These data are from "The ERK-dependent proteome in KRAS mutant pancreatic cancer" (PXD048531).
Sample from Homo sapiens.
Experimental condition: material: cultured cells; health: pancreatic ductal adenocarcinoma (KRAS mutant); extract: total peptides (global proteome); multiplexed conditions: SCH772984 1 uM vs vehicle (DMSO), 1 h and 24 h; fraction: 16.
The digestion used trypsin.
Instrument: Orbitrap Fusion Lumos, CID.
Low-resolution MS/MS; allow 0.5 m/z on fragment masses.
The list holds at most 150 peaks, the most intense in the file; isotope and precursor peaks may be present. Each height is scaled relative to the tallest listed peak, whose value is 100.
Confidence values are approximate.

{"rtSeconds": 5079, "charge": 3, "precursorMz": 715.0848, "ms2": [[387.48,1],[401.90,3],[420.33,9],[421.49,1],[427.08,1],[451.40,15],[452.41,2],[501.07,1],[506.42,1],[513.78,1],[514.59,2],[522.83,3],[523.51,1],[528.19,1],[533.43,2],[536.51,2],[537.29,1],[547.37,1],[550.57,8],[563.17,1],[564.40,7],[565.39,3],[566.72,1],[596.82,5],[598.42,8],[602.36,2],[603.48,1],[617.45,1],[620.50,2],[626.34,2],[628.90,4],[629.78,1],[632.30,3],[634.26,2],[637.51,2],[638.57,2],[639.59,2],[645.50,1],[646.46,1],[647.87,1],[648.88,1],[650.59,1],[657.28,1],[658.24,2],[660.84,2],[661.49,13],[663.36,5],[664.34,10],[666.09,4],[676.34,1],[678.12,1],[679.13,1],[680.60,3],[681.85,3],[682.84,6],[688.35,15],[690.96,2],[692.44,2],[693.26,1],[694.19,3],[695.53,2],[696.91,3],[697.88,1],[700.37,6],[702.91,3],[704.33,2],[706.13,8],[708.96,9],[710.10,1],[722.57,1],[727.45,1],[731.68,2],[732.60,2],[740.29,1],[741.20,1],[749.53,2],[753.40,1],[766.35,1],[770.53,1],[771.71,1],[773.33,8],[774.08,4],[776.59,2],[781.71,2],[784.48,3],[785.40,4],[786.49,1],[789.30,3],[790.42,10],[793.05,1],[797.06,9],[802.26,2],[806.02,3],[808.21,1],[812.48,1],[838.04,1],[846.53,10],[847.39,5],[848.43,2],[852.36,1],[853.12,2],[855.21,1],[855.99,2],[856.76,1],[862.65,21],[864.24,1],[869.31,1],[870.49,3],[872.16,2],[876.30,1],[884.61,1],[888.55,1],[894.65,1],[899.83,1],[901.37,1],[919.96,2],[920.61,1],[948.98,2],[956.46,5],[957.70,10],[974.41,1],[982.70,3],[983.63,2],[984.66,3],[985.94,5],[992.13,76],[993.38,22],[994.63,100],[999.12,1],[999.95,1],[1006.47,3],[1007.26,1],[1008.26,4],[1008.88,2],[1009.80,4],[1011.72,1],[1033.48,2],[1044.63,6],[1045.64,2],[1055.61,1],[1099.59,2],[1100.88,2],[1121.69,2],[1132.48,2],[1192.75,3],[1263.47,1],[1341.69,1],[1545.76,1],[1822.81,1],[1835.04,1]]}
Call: [TMTpro]-DILRPTVPYGEFK[TMTpro]
P(correct): 99%
Also possible: n/a
Modified residues: a TMTpro tag on the N-terminus and a TMTpro tag on K13
Molecular formula: C88[13C]14H161N19[15N]4O26
Calculated mass: 2142.2334 Da
Mass error: -0.4 ppm
Explained intensity: 17%
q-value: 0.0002
Protein: Mitogen-activated protein kinase 7 (MAPK7, Q13164)
Location: 119-131
Precursor neutral mass: 2142.233 Da
Order not fixed by the main ion series: L3-R4, P5-V7, P8-Y9
Interpreted peaks: y_1 = 451.40, y_2 = 598.42, y_6 = 1044.63, y_6++ = 522.83, y_11++ = 806.02, y_12++ = 862.65, b_1 = 420.33, b_4++ = 401.90, b_7 = 1099.59, b_7++ = 550.57, b_9++ = 680.60, b_10++ = 708.96, y_11-H2O++ = 797.06, b_6-H2O = 982.70, b_1 M+1 = 421.49, y_1 M+1 = 452.41, y_6 M+1 = 1045.64